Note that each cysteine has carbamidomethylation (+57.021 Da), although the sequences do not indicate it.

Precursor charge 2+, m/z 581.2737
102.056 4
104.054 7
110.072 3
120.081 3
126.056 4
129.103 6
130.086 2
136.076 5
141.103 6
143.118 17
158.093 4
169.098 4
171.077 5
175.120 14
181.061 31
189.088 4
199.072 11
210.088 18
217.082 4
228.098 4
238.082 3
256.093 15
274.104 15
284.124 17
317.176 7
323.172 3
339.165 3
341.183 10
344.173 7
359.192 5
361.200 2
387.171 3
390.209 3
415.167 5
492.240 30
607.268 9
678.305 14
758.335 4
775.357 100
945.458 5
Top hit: ESGIPADMWR
Confidence: 0.99
Calculated monoisotopic mass: 1160.5284 Da
Error: +3.8 ppm
Intensity explained: 68%
Bond coverage: 8 of 9
Protein: Methionine--tRNA ligase (metG, A0A0B7GWC0)
Order taken from the database: E1-S2
Peak assignments:
775.357: y6
492.240: y3
284.124: int. PAD
274.104: b3
256.093: b3-H2O
678.305: y5
175.120: y1
199.072: b2-H2O
607.268: y4
344.173: y2-NH3
104.054: imm. M
141.103: int. PA-CO
415.167: int. PADM
945.458: y8
102.056: a1
217.082: b2
189.088: a2
169.098: int. PA
758.335: y6-NH3
158.093: y1-NH3
361.200: y2

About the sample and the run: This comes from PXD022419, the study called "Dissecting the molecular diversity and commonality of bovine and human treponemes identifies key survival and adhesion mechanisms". Cleaved with trypsin. Analysis was carried out on Q Exactive.